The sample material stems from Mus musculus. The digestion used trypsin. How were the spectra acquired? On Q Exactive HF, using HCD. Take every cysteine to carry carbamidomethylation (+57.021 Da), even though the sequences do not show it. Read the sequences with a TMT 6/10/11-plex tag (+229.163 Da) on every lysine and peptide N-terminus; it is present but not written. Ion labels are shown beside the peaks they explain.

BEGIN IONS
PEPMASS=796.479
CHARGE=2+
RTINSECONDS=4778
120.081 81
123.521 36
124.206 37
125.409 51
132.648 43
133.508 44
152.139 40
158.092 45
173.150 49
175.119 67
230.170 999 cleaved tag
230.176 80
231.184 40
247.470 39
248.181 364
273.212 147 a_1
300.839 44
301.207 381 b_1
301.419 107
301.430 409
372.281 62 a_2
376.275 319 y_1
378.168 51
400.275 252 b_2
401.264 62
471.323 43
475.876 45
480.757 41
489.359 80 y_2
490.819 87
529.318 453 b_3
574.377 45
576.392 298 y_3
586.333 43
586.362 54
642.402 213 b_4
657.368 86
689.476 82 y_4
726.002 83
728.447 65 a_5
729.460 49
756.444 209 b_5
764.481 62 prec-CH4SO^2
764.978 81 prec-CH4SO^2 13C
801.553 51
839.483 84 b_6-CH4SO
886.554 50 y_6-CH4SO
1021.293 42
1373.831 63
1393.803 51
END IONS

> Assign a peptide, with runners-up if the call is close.
1. AVELNM(ox)ISLK, probability 99%